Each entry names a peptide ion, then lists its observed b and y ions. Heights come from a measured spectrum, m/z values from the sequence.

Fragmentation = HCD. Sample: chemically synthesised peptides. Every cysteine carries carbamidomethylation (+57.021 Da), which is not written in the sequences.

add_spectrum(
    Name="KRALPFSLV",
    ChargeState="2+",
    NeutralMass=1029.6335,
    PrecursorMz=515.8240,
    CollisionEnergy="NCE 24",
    peaks={118.086: (67, "y_1"), 231.170: (244, "y_2"), 318.202: (64, "y_3"), 357.227: (28, "b_6++"), 400.742: (225, "b_7++"), 457.285: (1000, "b_8++"), 469.325: (161, "b_4"), 562.324: (127, "y_5"), 566.377: (17, "b_5"), 713.446: (173, "b_6"), 800.478: (335, "b_7"), 913.562: (110, "b_8")}
)

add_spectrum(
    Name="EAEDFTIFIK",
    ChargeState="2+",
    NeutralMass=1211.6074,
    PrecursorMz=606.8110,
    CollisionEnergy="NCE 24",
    peaks={147.113: (472, "y_1"), 201.087: (282, "b_2"), 260.197: (258, "y_2"), 330.130: (63, "b_3"), 384.736: (38, "y_6++"), 407.265: (800, "y_3"), 442.250: (15, "y_7++"), 445.157: (35, "b_4"), 506.771: (80, "y_8++"), 520.349: (386, "y_4"), 542.290: (31, "y_9++"), 592.225: (19, "b_5"), 621.397: (1000, "y_5"), 693.273: (15, "b_6"), 768.465: (595, "y_6"), 806.357: (14, "b_7"), 883.492: (778, "y_7"), 953.425: (15, "b_8"), 1012.535: (521, "y_8"), 1066.509: (8, "b_9"), 1083.572: (53, "y_9")}
)

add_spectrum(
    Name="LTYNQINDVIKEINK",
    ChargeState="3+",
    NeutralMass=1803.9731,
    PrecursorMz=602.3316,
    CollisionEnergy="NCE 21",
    peaks={147.113: (13, "y_1"), 215.139: (385, "b_2"), 261.156: (13, "y_2"), 316.192: (6, "y_5++"), 372.734: (7, "y_6++"), 374.240: (11, "y_3"), 378.202: (10, "b_3"), 422.269: (25, "y_7++"), 479.782: (15, "y_8++"), 492.245: (29, "b_4"), 503.282: (12, "y_4"), 536.803: (95, "y_9++"), 593.346: (234, "y_10++"), 620.304: (39, "b_5"), 631.377: (16, "y_5"), 657.375: (125, "y_11++"), 714.396: (330, "y_12++"), 716.378: (13, "b_12++"), 733.388: (9, "b_6"), 744.461: (14, "y_6"), 772.920: (2, "b_13++"), 795.928: (1000, "y_13++"), 829.941: (6, "b_14++"), 846.452: (261, "y_14++"), 958.557: (3, "y_8"), 962.458: (11, "b_8"), 1061.526: (3, "b_9"), 1072.600: (7, "y_9"), 1185.684: (3, "y_10")}
)

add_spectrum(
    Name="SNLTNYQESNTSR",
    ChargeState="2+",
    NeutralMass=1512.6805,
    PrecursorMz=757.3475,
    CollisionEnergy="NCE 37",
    peaks={175.119: (224, "y_1"), 202.082: (1000, "b_2"), 262.151: (103, "y_2"), 315.166: (141, "b_3"), 363.199: (117, "y_3"), 416.214: (48, "b_4"), 477.242: (89, "y_4"), 564.274: (335, "y_5"), 693.316: (416, "y_6"), 693.320: (416, "b_6"), 821.375: (445, "y_7"), 821.379: (445, "b_7"), 984.438: (391, "y_8"), 1098.481: (562, "y_9"), 1199.529: (468, "y_10"), 1312.613: (71, "y_11")}
)

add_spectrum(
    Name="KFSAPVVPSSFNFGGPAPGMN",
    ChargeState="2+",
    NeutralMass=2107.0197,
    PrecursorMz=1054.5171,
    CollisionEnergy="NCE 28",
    peaks={133.061: (45, "y_1"), 264.101: (39, "y_2"), 418.175: (1000, "y_4"), 434.240: (84, "b_4"), 586.265: (101, "y_6"), 630.361: (123, "b_6"), 643.287: (64, "y_7"), 700.308: (73, "y_8"), 729.429: (577, "b_7"), 761.888: (29, "b_15++"), 810.414: (29, "b_16++"), 847.377: (28, "y_9"), 894.459: (30, "b_18++"), 988.490: (38, "b_20++"), 1379.605: (124, "y_14")}
)

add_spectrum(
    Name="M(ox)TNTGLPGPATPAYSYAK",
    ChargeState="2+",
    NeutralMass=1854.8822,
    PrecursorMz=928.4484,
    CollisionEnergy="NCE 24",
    peaks={147.113: (8, "y_1"), 218.150: (11, "y_2"), 249.090: (41, "b_2"), 363.133: (24, "b_3"), 381.213: (9, "y_3"), 464.181: (48, "b_4"), 468.245: (28, "y_4"), 521.202: (54, "b_5"), 611.809: (42, "y_12++"), 631.309: (9, "y_5"), 634.286: (241, "b_6"), 668.351: (9, "y_13++"), 702.346: (3, "y_6"), 731.339: (6, "b_7"), 747.385: (2, "y_15++"), 788.361: (19, "b_8"), 799.398: (97, "y_7"), 804.407: (5, "y_16++"), 900.446: (28, "y_8"), 956.451: (8, "b_10"), 971.483: (2, "y_9"), 1057.498: (23, "b_11"), 1068.536: (56, "y_10"), 1125.557: (40, "y_11"), 1222.610: (1000, "y_12"), 1225.588: (4, "b_13"), 1335.694: (26, "y_13"), 1388.651: (6, "b_14"), 1392.716: (47, "y_14"), 1475.683: (2, "b_15"), 1493.763: (18, "y_15"), 1607.806: (7, "y_16"), 1709.784: (2, "b_17")}
)

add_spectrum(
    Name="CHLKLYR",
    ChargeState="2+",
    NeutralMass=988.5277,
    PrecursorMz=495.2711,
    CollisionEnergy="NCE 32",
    peaks={175.119: (395, "y_1"), 298.097: (754, "b_2"), 338.182: (134, "y_2"), 411.181: (257, "b_3"), 415.256: (435, "y_6++"), 451.266: (243, "y_3"), 579.361: (609, "y_4"), 692.445: (1000, "y_5"), 815.423: (58, "b_6")}
)

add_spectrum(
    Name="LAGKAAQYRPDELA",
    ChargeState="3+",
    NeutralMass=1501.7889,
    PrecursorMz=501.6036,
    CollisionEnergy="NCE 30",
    peaks={185.128: (97, "b_2"), 203.139: (85, "y_2"), 242.150: (67, "b_3"), 370.245: (31, "b_4"), 441.282: (47, "b_5"), 480.275: (31, "b_9++"), 512.319: (23, "b_6"), 586.315: (185, "b_11++"), 640.378: (17, "b_7"), 650.836: (1000, "b_12++"), 659.841: (40, "y_12++"), 695.360: (61, "y_13++"), 707.378: (160, "b_13++"), 863.426: (13, "y_7"), 959.542: (19, "b_9"), 1062.521: (16, "y_9"), 1300.664: (20, "b_12")}
)

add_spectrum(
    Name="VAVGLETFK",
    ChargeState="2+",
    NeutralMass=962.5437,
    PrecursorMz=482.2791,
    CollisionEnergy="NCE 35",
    peaks={147.113: (324, "y_1"), 171.113: (1000, "b_2"), 270.181: (283, "b_3"), 294.181: (328, "y_2"), 395.229: (342, "y_3"), 397.226: (78, "y_7++"), 524.271: (167, "y_4"), 637.356: (135, "y_5"), 694.377: (957, "y_6"), 793.445: (768, "y_7"), 864.483: (416, "y_8")}
)